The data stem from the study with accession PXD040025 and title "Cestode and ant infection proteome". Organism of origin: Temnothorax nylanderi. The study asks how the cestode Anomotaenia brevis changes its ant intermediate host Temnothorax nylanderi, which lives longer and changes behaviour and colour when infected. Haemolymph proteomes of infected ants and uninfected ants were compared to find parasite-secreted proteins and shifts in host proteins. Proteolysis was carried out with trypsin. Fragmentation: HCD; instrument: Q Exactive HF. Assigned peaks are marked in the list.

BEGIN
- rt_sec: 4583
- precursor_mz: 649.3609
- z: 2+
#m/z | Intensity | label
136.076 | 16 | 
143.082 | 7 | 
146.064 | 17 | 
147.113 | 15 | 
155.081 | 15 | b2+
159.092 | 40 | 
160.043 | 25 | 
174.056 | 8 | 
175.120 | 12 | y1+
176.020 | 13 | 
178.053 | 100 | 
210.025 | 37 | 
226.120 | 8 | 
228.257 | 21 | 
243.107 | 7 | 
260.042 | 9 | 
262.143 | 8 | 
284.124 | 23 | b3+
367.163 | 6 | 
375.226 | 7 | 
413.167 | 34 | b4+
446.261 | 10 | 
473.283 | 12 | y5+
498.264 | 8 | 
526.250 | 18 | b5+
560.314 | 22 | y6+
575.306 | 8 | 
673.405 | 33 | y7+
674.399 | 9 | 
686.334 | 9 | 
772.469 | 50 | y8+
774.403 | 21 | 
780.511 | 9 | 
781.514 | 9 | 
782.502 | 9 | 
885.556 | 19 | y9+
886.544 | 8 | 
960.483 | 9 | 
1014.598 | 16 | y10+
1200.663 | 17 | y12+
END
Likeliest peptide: PGEEIVISGIAGR
ID confidence: 0.99
Mods: none
Calculated mass: 1296.7038 Da
Precursor error: +2.7 ppm
Matched intensity: 37%
Backbone bonds with an ion: 9 of 12
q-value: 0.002
Stretches of unproven order: G9-G12